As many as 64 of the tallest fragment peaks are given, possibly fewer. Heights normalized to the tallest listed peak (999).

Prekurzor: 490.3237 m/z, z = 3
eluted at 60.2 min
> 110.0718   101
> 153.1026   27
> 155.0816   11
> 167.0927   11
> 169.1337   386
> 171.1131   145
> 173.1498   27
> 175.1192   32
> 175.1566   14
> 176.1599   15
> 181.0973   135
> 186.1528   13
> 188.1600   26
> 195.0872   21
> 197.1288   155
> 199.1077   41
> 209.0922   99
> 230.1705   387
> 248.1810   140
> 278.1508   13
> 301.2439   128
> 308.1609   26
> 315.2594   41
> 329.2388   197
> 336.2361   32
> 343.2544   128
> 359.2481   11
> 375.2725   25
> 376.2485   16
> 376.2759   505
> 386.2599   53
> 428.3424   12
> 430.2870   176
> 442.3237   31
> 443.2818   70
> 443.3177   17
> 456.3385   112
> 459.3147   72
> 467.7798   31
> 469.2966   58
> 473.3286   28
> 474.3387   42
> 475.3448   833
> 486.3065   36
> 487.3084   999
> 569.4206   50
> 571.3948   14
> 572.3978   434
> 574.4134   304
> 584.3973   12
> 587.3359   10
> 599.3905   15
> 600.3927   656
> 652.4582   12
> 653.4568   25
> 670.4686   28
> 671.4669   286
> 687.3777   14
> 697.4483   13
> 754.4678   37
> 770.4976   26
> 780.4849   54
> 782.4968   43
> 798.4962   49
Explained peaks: y1+ +K[+229.1629] (376.28); y2+ +V (475.34); y3+ +V (574.41); y4+ +P (671.47); y4++ (336.24); b1+ +[+229.1629]-V (329.24); b2+ +T (430.29); b3+ +G (487.31); b4+ +I (600.39); b5+ +P (697.45); b6+ +T (798.50); y1-NH3+ (359.25); y4-H2O+ (653.46); b3-H2O+ (469.30); b6-H2O+ (780.48); a1+ (301.24); a3+ (459.31); a4+ (572.40); a6+ (770.50); internal PV-CO (169.13); internal GI (171.11); internal PT-H2O (181.10); internal PV (197.13); internal PT (199.11); tag ion (230.17)
Proposed sequence: [+229.1629]-VTGIPTPVVK[+229.1629]
Confidence: 99%
Alternatives: none close
PTMs: a TMT 6/10/11-plex tag on the N-terminus and a TMT 6/10/11-plex tag on K10 | Backbone bonds with an ion: 9 of 9 | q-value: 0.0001 | Protein match: Titin (Ttn, A2ASS6) | Species: Mus musculus | Order not fixed by the main ion series: none

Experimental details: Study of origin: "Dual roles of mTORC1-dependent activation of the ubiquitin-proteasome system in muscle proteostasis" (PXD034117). The sample analysed here came from Mus musculus. enzyme=trypsin. Spectra from Q Exactive HF.